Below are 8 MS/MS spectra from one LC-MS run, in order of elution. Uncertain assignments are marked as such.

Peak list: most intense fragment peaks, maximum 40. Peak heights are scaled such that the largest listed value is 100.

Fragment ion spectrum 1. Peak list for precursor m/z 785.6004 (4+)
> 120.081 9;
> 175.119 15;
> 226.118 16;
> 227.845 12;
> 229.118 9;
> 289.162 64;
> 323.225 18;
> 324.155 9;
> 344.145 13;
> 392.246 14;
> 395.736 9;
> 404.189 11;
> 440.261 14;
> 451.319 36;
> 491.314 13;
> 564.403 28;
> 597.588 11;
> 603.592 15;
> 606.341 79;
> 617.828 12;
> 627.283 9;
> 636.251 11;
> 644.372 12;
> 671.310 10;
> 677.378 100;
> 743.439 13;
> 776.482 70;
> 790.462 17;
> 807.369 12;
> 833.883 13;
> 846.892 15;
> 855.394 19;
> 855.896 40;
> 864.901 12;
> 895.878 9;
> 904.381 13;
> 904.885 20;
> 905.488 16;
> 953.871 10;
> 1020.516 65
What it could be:
1) [+304.2071]-SVDALDDLTPPS[+79.9663]TAES[+79.9663]GSRSPTSN[+0.9840]GGR (probable)
Chemical formula: C115[13C]7H202N34[15N]2O56P2
Protein's organism: Homo sapiens
Annotation:
> 120.081 9 "?";
> 175.119 15 "y1";
> 226.118 16 "?";
> 227.845 12 "?";
> 229.118 9 "int LD";
> 289.162 64 "y3";
> 323.225 18 "?";
> 324.155 9 "?";
> 344.145 13 "int LDD";
> 392.246 14 "b1";
> 395.736 9 "?";
> 404.189 11 "y4";
> 440.261 14 "?";
> 451.319 36 "?";
> 491.314 13 "b2";
> 564.403 28 "?";
> 597.588 11 "?";
> 603.592 15 "?";
> 606.341 79 "b3";
> 617.828 12 "?";
> 627.283 9 "?";
> 636.251 11 "?";
> 644.372 12 "?";
> 671.310 10 "y7-H2O";
> 677.378 100 "b4";
> 743.439 13 "?";
> 776.482 70 "?";
> 790.462 17 "b5";
> 807.369 12 "?";
> 833.883 13 "?";
> 846.892 15 "?";
> 855.394 19 "?";
> 855.896 40 "?";
> 864.901 12 "?";
> 895.878 9 "?";
> 904.381 13 "y18-H3PO4(2+)";
> 904.885 20 "y18-H3PO4(2+)+i";
> 905.488 16 "b6";
> 953.871 10 "?";
> 1020.516 65 "b7"

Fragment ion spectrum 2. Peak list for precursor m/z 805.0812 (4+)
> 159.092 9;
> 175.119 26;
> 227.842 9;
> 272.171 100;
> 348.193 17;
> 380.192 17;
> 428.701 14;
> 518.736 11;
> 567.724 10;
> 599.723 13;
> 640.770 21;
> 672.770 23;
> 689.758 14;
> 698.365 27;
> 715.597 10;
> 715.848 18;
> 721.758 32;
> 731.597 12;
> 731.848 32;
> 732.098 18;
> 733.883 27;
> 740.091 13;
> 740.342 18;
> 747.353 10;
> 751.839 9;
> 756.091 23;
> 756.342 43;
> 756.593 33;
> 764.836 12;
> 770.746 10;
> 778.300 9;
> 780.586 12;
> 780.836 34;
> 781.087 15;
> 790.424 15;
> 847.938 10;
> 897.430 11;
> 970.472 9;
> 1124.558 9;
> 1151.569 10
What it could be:
1) [+304.2071]-M[+15.9949]ES[+79.9663]HS[+79.9663]EDEDLAGAVGGLGWNSRS[+79.9663]PR (likely)
2) [+304.2071]-M[+15.9949]ES[+79.9663]HS[+79.9663]EDEDLAGAVGGLGWNS[+79.9663]RSPR (unlikely)
The site of the modification is ambiguous.
Protein's organism: Homo sapiens
Annotation, assuming the first:
> 159.092 9 "immonium W";
> 175.119 26 "y1";
> 227.842 9 "?";
> 272.171 100 "y2";
> 348.193 17 "?";
> 380.192 17 "?";
> 428.701 14 "?";
> 518.736 11 "?";
> 567.724 10 "?";
> 599.723 13 "b7-H3PO4(2+)";
> 640.770 21 "?";
> 672.770 23 "?";
> 689.758 14 "?";
> 698.365 27 "y6-H3PO4";
> 715.597 10 "?";
> 715.848 18 "?";
> 721.758 32 "b9-H3PO4(2+)";
> 731.597 12 "?";
> 731.848 32 "?";
> 732.098 18 "?";
> 733.883 27 "y15-H3PO4(2+)";
> 740.091 13 "?";
> 740.342 18 "?";
> 747.353 10 "y14(2+)";
> 751.839 9 "?";
> 756.091 23 "?";
> 756.342 43 "?";
> 756.593 33 "?";
> 764.836 12 "?";
> 770.746 10 "b9(2+)";
> 778.300 9 "b10-H3PO4(2+)";
> 780.586 12 "parent-H3PO4(4+)";
> 780.836 34 "parent-H3PO4(4+)+i";
> 781.087 15 "parent-H3PO4(4+)+2i";
> 790.424 15 "y16-H3PO4(2+)";
> 847.938 10 "y17-H3PO4(2+)";
> 897.430 11 "?";
> 970.472 9 "?";
> 1124.558 9 "?";
> 1151.569 10 "?"

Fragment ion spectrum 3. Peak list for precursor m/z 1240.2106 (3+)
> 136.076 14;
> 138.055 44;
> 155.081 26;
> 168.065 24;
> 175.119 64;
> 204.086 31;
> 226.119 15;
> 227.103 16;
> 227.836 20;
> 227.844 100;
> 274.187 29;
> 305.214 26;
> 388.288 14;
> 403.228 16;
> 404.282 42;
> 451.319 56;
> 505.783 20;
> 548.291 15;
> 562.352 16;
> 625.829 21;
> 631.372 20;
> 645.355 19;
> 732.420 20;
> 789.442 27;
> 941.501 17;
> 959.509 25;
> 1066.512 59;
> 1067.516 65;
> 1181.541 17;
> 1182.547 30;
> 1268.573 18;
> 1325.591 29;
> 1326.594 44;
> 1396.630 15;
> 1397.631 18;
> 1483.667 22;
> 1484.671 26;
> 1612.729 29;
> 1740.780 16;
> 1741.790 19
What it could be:
1) [+304.2071]-VSAS[+79.9663]TGTSPGPGASAS[+79.9663]AGAGAGASAGSN[+0.9840]GSNYLEEVR picked at isotope +1 (probable)
Chemical formula: C139[13C]7H236N42[15N]2O65P2
Protein's organism: Homo sapiens
Annotation:
> 136.076 14 "immonium Y";
> 138.055 44 "?";
> 155.081 26 "?";
> 168.065 24 "?";
> 175.119 64 "y1";
> 204.086 31 "?";
> 226.119 15 "int PGA";
> 227.103 16 "?";
> 227.836 20 "?";
> 227.844 100 "?";
> 274.187 29 "y2";
> 305.214 26 "cleaved tag";
> 388.288 14 "?";
> 403.228 16 "y3";
> 404.282 42 "b1";
> 451.319 56 "?";
> 505.783 20 "?";
> 548.291 15 "?";
> 562.352 16 "b3";
> 625.829 21 "?";
> 631.372 20 "b4-H3PO4";
> 645.355 19 "y5";
> 732.420 20 "b5-H3PO4";
> 789.442 27 "b6-H3PO4";
> 941.501 17 "?";
> 959.509 25 "?";
> 1066.512 59 "y9";
> 1067.516 65 "y9+i";
> 1181.541 17 "y10";
> 1182.547 30 "y10+i";
> 1268.573 18 "y11";
> 1325.591 29 "y12";
> 1326.594 44 "y12+i";
> 1396.630 15 "y13";
> 1397.631 18 "y13+i";
> 1483.667 22 "y14";
> 1484.671 26 "y14+i";
> 1612.729 29 "?";
> 1740.780 16 "?";
> 1741.790 19 "?"

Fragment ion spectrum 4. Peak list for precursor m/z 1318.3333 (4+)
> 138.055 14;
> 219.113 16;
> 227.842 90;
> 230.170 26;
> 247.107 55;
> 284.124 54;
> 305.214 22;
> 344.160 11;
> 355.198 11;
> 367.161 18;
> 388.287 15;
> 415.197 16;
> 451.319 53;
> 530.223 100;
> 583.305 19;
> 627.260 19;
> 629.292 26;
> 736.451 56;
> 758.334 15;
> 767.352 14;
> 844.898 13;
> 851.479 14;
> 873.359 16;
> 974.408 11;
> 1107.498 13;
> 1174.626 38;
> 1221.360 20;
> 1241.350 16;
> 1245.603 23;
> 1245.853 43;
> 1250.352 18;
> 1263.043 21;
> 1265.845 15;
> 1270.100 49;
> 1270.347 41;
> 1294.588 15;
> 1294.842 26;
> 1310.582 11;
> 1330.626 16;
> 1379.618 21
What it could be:
1) [+304.2071]-YDS[+79.9663]DGDK[+304.2071]SDDLVVDVSNEDPAT[+79.9663]PRVS[+79.9663]PAHS[+79.9663]PPENGLDK[+304.2071] (unlikely)
2) [+304.2071]-YDS[+79.9663]DGDK[+304.2071]SDDLVVDVS[+79.9663]NEDPATPRVS[+79.9663]PAHS[+79.9663]PPENGLDK[+304.2071] (unlikely)
3) [+304.2071]-YDS[+79.9663]DGDK[+304.2071]SDDLVVDVS[+79.9663]NEDPAT[+79.9663]PRVSPAHS[+79.9663]PPENGLDK[+304.2071] (unlikely)
The site of the modification is ambiguous.
Annotation, assuming the first:
> 138.055 14 "?";
> 219.113 16 "?";
> 227.842 90 "?";
> 230.170 26 "?";
> 247.107 55 "?";
> 284.124 54 "?";
> 305.214 22 "cleaved tag";
> 344.160 11 "?";
> 355.198 11 "?";
> 367.161 18 "?";
> 388.287 15 "?";
> 415.197 16 "?";
> 451.319 53 "y1";
> 530.223 100 "?";
> 583.305 19 "b2";
> 627.260 19 "?";
> 629.292 26 "?";
> 736.451 56 "y4";
> 758.334 15 "?";
> 767.352 14 "b4-H3PO4";
> 844.898 13 "b10-H3PO4(2+)";
> 851.479 14 "?";
> 873.359 16 "?";
> 974.408 11 "?";
> 1107.498 13 "?";
> 1174.626 38 "?";
> 1221.360 20 "?";
> 1241.350 16 "?";
> 1245.603 23 "?";
> 1245.853 43 "?";
> 1250.352 18 "?";
> 1263.043 21 "?";
> 1265.845 15 "?";
> 1270.100 49 "?";
> 1270.347 41 "?";
> 1294.588 15 "?";
> 1294.842 26 "?";
> 1310.582 11 "?";
> 1330.626 16 "y21-H3PO4(2+)";
> 1379.618 21 "y21(2+)"

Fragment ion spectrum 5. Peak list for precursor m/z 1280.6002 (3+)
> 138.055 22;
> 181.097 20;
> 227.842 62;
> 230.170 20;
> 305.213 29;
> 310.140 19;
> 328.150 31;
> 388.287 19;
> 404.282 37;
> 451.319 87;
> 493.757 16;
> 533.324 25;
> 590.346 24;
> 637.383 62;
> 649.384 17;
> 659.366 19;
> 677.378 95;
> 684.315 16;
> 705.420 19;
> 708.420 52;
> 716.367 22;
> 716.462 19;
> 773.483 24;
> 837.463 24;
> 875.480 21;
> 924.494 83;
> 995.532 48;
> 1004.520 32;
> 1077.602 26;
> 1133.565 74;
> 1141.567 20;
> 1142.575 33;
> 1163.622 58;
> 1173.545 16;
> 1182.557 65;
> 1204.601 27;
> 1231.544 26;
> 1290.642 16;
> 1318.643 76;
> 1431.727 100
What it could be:
1) [+304.2071]-VEGSPTEEANLPTELQDNS[+79.9663]LS[+79.9663]PAASEAGEK[+304.2071] picked at isotope +1 (likely)
2) [+304.2071]-VEGSPTEEANLPT[+79.9663]ELQDNSLS[+79.9663]PAASEAGEK[+304.2071] picked at isotope +1 (unlikely)
The site of the modification is ambiguous.
Protein's organism: Homo sapiens
Annotation, assuming the first:
> 138.055 22 "?";
> 181.097 20 "?";
> 227.842 62 "?";
> 230.170 20 "?";
> 305.213 29 "cleaved tag";
> 310.140 19 "int PTE-H2O";
> 328.150 31 "int PTE";
> 388.287 19 "?";
> 404.282 37 "b1";
> 451.319 87 "y1";
> 493.757 16 "?";
> 533.324 25 "b2";
> 590.346 24 "b3";
> 637.383 62 "y3";
> 649.384 17 "a4";
> 659.366 19 "b4-H2O";
> 677.378 95 "b4";
> 684.315 16 "int PTELQD";
> 705.420 19 "?";
> 708.420 52 "y4";
> 716.367 22 "?";
> 716.462 19 "?";
> 773.483 24 "?";
> 837.463 24 "y5";
> 875.480 21 "b6";
> 924.494 83 "y6";
> 995.532 48 "y7";
> 1004.520 32 "b7";
> 1077.602 26 "?";
> 1133.565 74 "b8";
> 1141.567 20 "?";
> 1142.575 33 "?";
> 1163.622 58 "y9";
> 1173.545 16 "?";
> 1182.557 65 "?";
> 1204.601 27 "b9";
> 1231.544 26 "?";
> 1290.642 16 "a10";
> 1318.643 76 "b10";
> 1431.727 100 "b11"

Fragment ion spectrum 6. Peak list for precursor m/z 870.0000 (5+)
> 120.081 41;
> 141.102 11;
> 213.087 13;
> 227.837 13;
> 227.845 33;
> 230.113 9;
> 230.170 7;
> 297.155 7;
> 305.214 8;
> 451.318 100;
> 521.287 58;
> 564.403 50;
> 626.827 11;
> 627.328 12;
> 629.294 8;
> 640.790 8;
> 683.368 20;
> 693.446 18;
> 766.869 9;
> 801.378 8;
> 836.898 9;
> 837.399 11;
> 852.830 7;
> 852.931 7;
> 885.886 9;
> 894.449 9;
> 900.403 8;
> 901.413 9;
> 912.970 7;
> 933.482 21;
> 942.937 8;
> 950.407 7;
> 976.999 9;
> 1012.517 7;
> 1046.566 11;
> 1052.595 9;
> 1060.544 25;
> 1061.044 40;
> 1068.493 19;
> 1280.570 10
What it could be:
1) [+304.2071]-TDPSLDLHS[+79.9663]LS[+79.9663]S[+79.9663]AETQPAQEELREDPDFEIK[+304.2071] (probable)
Chemical formula: C165[13C]14H286N41[15N]4O73P3
Protein's organism: Homo sapiens
Annotation:
> 120.081 41 "immonium F";
> 141.102 11 "?";
> 213.087 13 "int DP";
> 227.837 13 "?";
> 227.845 33 "?";
> 230.113 9 "int TQ";
> 230.170 7 "?";
> 297.155 7 "int QPA";
> 305.214 8 "cleaved tag";
> 451.318 100 "y1";
> 521.287 58 "b2";
> 564.403 50 "y2";
> 626.827 11 "b9-H3PO4(2+)";
> 627.328 12 "b9-H3PO4(2+)+i";
> 629.294 8 "?";
> 640.790 8 "?";
> 683.368 20 "b10-H3PO4(2+)";
> 693.446 18 "y3";
> 766.869 9 "b11-H3PO4(2+)";
> 801.378 8 "?";
> 836.898 9 "?";
> 837.399 11 "?";
> 852.830 7 "?";
> 852.931 7 "?";
> 885.886 9 "b13-H3PO4(2+)";
> 894.449 9 "?";
> 900.403 8 "?";
> 901.413 9 "?";
> 912.970 7 "?";
> 933.482 21 "b6";
> 942.937 8 "?";
> 950.407 7 "b14-H3PO4(2+)";
> 976.999 9 "?";
> 1012.517 7 "?";
> 1046.566 11 "b7";
> 1052.595 9 "y6";
> 1060.544 25 "y15(2+)";
> 1061.044 40 "y15(2+)+i";
> 1068.493 19 "?";
> 1280.570 10 "?"

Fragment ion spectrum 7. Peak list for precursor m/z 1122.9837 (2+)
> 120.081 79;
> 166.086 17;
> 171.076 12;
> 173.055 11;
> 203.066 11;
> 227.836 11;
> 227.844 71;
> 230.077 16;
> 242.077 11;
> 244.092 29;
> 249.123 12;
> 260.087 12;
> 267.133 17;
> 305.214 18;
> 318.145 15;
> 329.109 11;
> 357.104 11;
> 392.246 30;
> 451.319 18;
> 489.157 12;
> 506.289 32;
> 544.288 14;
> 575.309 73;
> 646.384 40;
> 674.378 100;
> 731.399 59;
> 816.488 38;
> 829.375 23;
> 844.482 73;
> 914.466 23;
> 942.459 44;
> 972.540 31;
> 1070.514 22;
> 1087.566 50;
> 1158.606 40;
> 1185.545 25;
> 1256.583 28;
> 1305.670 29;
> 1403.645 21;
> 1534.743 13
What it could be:
1) [+304.2071]-SNS[+79.9663]VGIQDAFNDGSDSTF (confident)
Chemical formula: C85[13C]7H139N22[15N]2O39P
Protein's organism: Homo sapiens
Annotation:
> 120.081 79 "immonium F";
> 166.086 17 "y1";
> 171.076 12 "?";
> 173.055 11 "int DG";
> 203.066 11 "int SD";
> 227.836 11 "?";
> 227.844 71 "?";
> 230.077 16 "int ND";
> 242.077 11 "int DGS-H2O";
> 244.092 29 "int QD";
> 249.123 12 "y2-H2O";
> 260.087 12 "int DGS";
> 267.133 17 "y2";
> 305.214 18 "cleaved tag";
> 318.145 15 "?";
> 329.109 11 "?";
> 357.104 11 "?";
> 392.246 30 "b1";
> 451.319 18 "?";
> 489.157 12 "?";
> 506.289 32 "b2";
> 544.288 14 "?";
> 575.309 73 "b3-H3PO4";
> 646.384 40 "?";
> 674.378 100 "b4-H3PO4";
> 731.399 59 "b5-H3PO4";
> 816.488 38 "?";
> 829.375 23 "b5";
> 844.482 73 "b6-H3PO4";
> 914.466 23 "a6";
> 942.459 44 "b6";
> 972.540 31 "b7-H3PO4";
> 1070.514 22 "b7";
> 1087.566 50 "b8-H3PO4";
> 1158.606 40 "b9-H3PO4";
> 1185.545 25 "b8";
> 1256.583 28 "b9";
> 1305.670 29 "b10-H3PO4";
> 1403.645 21 "b10";
> 1534.743 13 "b12-H3PO4"

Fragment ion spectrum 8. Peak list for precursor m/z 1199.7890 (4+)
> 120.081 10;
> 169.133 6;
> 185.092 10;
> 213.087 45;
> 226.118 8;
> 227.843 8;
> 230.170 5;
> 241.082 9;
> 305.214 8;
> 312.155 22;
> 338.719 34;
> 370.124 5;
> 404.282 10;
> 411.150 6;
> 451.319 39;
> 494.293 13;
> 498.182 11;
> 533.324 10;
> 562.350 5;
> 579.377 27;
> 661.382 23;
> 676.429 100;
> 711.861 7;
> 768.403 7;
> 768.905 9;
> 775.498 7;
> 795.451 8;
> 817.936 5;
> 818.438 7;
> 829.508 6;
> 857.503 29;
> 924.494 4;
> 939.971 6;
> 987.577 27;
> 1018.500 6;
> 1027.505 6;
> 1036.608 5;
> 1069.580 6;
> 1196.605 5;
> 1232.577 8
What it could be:
1) [+304.2071]-VEQPVPDHSELVEDSS[+79.9663]PDS[+79.9663]EPVDLFSDDS[+79.9663]IPDVPQK[+304.2071] (unlikely)
2) [+304.2071]-VEQPVPDHSELVEDSS[+79.9663]PDSEPVDLFS[+79.9663]DDS[+79.9663]IPDVPQK[+304.2071] (unlikely)
3) [+304.2071]-VEQPVPDHSELVEDSS[+79.9663]PDS[+79.9663]EPVDLFS[+79.9663]DDSIPDVPQK[+304.2071] (unlikely)
4) [+304.2071]-VEQPVPDHSELVEDS[+79.9663]S[+79.9663]PDSEPVDLFSDDS[+79.9663]IPDVPQK[+304.2071] (unlikely)
The site of the modification is ambiguous.
Annotation, assuming the first:
> 120.081 10 "immonium F";
> 169.133 6 "?";
> 185.092 10 "int PD-CO";
> 213.087 45 "int PD";
> 226.118 8 "int QP";
> 227.843 8 "?";
> 230.170 5 "?";
> 241.082 9 "?";
> 305.214 8 "cleaved tag";
> 312.155 22 "int VPD";
> 338.719 34 "y3(2+)";
> 370.124 5 "?";
> 404.282 10 "b1";
> 411.150 6 "?";
> 451.319 39 "y1";
> 494.293 13 "y6(2+)";
> 498.182 11 "?";
> 533.324 10 "b2";
> 562.350 5 "y2-NH3";
> 579.377 27 "y2";
> 661.382 23 "b3";
> 676.429 100 "y3";
> 711.861 7 "b10(2+)";
> 768.403 7 "b11(2+)";
> 768.905 9 "b11(2+)+i";
> 775.498 7 "y4";
> 795.451 8 "?";
> 817.936 5 "b12(2+)";
> 818.438 7 "b12(2+)+i";
> 829.508 6 "a5";
> 857.503 29 "b5";
> 924.494 4 "?";
> 939.971 6 "b14(2+)";
> 987.577 27 "y6";
> 1018.500 6 "?";
> 1027.505 6 "?";
> 1036.608 5 "?";
> 1069.580 6 "b7";
> 1196.605 5 "?";
> 1232.577 8 "?"

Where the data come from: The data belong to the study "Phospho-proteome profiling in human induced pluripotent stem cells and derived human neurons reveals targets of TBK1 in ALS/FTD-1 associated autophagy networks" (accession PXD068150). Sample source (organism): Homo sapiens. The sample: method: TMTpro 18-plex, Orbitrap HCD MS2. Digestion enzyme: trypsin. The peptide ions were fragmented by HCD.